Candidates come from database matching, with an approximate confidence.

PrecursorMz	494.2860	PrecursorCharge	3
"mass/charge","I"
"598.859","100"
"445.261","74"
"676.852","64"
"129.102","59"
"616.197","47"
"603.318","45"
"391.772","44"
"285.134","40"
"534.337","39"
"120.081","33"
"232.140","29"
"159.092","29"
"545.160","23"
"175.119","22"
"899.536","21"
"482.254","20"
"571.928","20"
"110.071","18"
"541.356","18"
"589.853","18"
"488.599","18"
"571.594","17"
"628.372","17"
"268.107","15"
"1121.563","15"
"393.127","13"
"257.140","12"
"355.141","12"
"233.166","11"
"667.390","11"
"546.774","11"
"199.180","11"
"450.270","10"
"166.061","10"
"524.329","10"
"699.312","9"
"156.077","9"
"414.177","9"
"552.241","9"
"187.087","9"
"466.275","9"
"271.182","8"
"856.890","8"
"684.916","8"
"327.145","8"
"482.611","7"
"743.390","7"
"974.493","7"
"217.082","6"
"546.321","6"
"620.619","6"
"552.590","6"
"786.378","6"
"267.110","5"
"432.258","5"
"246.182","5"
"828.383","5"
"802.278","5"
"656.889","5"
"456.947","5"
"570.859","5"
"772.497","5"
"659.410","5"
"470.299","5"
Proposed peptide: FHEGIDIKPLRR
How sure: 99%
Mods: none
Monoisotopic mass: 1479.8310 Da
Error: +3.5 ppm
Protein match: Peptidase M23 (Amuc_0465, B2UNJ1)
Peak labels:
m/z 175.12: y1 +R
m/z 541.36: y4 +PLR
m/z 271.18: y4^2
m/z 391.77: y6^2 +IK
m/z 534.34: y9^2 +GID
m/z 598.86: y10^2 +E
m/z 667.39: y11^2 +H
m/z 445.26: y11^3
m/z 285.13: b2 +FH
m/z 414.18: b3 +E
m/z 699.31: b6 +GID
m/z 524.33: y4-NH3
m/z 589.85: y10-H2O^2
m/z 257.14: a2
m/z 470.30: int(IDIK)
m/z 110.07: imm(H)
m/z 120.08: imm(F)

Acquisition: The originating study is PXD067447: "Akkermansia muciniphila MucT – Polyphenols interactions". The sample comes from Akkermansia muciniphila ATCC BAA-835. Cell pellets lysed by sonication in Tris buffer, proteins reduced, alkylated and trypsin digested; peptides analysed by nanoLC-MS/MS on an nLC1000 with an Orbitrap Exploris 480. The sample: strain: MucT (ATCC BAA-835); material: cells; medium: basal medium; treatment: vehicle control; time: 21 h. The proteins had been digested by trypsin. Data were collected with HCD fragmentation on Orbitrap Exploris 480.